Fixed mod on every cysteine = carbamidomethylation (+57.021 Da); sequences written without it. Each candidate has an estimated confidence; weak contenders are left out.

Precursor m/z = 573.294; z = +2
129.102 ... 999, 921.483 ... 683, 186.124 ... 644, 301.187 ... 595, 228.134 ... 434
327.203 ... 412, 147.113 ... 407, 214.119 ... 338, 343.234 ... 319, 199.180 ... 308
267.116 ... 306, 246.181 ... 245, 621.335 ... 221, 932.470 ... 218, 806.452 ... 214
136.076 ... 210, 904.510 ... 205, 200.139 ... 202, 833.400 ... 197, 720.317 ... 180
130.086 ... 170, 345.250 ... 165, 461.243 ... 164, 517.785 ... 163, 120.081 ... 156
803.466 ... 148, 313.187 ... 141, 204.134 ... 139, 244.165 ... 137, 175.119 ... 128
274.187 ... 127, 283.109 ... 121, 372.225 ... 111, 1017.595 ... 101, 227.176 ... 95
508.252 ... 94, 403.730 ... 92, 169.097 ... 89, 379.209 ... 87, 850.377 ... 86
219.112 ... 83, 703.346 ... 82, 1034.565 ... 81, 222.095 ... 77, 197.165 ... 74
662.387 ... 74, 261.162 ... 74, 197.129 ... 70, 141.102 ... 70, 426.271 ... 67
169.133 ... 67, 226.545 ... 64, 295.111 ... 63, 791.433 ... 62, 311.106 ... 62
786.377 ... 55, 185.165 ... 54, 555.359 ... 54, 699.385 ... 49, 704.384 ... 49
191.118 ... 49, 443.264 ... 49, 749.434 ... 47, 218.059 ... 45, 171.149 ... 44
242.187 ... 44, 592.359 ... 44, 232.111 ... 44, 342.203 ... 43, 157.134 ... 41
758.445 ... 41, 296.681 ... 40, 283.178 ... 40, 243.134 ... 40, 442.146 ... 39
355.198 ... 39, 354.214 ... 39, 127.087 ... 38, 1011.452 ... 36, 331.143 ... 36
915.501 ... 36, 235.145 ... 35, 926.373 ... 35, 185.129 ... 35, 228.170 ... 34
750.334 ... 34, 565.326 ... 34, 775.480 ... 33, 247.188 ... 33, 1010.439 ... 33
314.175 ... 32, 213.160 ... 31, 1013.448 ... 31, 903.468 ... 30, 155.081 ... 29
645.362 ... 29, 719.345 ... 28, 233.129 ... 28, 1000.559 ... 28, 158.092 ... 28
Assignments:
y_1-H2O 129.102
a_2 186.124
y_1 147.113
b_2 214.119
y_8 932.470
y_7 833.400
y_6 720.317
y_1-NH3 130.086
b_3 313.187
y_2 244.165
y_3 372.225
b_4 426.271
y_3-NH3 355.198
y_3-H2O 354.214
int(LGC) 331.143
Peptide: NVVLGCMQPK
Confidence in the match: 99%
Modified residues: only the fixed ones | Chemical formula: C48H84N14O14S2 | Share of listed intensity explained: 29% | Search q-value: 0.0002 | Taxon: Fervidobacterium pennivorans | Observed mass: 1144.573 Da | Stretches of unproven order: N1-V2, G5-M7
Probable co-eluting peptide: MYM(ox)EMAAPGK, 2+, precursor 572.75. Ions: y_2 204.134, b_2 295.111, y_3 301.187, b_3 442.146, y_5 443.264, y_7 703.346, y_8 850.377, y_9 1013.448

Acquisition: The sample comes from Fervidobacterium pennivorans DSM 9078. Conditions of this sample: strain: DSM 9078; genome: CP003260. Peptides were generated by digestion with trypsin. The mass spectrometer was Orbitrap Exploris 480.